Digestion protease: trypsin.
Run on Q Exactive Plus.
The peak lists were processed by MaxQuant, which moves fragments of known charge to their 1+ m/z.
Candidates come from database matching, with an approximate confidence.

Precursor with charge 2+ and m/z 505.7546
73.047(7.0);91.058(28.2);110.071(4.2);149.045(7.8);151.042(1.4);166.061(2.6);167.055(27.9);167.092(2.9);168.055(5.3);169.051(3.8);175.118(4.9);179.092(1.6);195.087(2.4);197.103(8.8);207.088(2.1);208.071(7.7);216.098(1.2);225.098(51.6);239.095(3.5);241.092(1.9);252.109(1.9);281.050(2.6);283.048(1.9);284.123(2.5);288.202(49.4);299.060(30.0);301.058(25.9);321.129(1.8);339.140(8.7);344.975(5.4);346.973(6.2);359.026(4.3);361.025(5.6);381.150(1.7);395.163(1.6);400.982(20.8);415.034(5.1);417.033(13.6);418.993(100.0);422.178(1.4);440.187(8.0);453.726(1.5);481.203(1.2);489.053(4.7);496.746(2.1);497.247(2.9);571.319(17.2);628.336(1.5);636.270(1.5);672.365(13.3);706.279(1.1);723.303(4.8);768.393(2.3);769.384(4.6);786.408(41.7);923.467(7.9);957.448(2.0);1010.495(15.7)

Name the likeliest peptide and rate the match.
SHNTPADLR 99%

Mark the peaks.
imm H (110.071), y1 (175.118), a2 (197.103), b2-H2O (207.088), b2 (225.098), internal PAD (284.123), y2 (288.202), b3-H2O (321.129), b3 (339.140), b4-H2O (422.178), b4 (440.187), y8-NH3 2+ (453.726), parent-H2O 2+ (496.746), y5 (571.319), y6 (672.365), b7-NH3 (706.279), b7 (723.303), y7-H2O (768.393), y7-NH3 (769.384), y7 (786.408), y8 (923.467), parent (1010.495)